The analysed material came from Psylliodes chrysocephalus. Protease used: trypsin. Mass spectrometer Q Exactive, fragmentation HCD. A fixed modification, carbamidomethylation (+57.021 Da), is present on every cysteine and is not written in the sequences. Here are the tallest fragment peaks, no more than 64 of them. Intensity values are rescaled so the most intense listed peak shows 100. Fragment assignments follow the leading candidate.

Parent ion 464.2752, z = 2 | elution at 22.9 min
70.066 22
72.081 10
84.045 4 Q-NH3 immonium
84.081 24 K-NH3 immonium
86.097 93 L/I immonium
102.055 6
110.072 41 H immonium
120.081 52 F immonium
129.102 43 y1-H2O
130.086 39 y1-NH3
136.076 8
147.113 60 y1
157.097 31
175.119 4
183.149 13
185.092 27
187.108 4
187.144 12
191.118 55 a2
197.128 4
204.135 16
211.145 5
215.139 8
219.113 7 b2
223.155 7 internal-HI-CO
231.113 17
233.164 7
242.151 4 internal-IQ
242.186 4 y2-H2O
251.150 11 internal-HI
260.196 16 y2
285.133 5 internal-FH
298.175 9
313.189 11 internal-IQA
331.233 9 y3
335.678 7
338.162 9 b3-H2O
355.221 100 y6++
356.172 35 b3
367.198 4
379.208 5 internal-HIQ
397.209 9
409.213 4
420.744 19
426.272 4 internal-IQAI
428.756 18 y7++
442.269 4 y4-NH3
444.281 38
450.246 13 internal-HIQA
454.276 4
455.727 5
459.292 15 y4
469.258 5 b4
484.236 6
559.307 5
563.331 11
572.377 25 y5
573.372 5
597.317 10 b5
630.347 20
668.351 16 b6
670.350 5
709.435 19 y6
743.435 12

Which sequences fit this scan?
{"AFHIQAIK": "99%"}

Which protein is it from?
Lysosomal Pro-X carboxypeptidase (PSYICH_LOCUS9594, A0A9P0GB87), residues 464 to 471.

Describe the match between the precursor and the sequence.
Computed m/z 464.2742, giving +2.2 ppm error.

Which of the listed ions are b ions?
b2, b3, b4, b5 and b6.

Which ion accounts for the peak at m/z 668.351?
The ion observed at m/z 668.351 is b6. It represents the first 6 residues (AFHIQA), charge 1+.